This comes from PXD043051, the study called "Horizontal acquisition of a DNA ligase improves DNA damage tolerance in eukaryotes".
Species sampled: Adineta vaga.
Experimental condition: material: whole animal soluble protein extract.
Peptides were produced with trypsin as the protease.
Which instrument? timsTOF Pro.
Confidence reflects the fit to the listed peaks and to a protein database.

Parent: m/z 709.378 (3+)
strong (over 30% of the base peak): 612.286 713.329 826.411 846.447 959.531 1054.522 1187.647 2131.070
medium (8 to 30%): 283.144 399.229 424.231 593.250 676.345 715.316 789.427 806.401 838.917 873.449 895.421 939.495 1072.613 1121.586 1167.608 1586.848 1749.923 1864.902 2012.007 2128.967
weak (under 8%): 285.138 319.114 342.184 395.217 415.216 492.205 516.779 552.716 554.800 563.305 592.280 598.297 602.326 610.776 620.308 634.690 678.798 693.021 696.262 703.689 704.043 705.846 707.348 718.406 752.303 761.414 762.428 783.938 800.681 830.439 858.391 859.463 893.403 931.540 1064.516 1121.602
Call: RELYNLGIIDILTNYGMK - 0.90
Mods: none
Theoretical neutral mass: 2125.1242 Da
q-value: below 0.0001
Residues the ladder does not order: R1-N5, N14-K18
Annotation:
- b8+, 959.531
- y7+, 826.411
- y9+, 1054.522
- b7+, 846.447
- b10+, 1187.647
- y6+, 713.329
- y5+, 612.286
- b6+, 789.427
- b5+, 676.345
- y10+, 1167.608
- y8+, 939.495
- b9+, 1072.613
- a8+, 931.540
- b7-NH3++, 415.216
- b6++, 395.217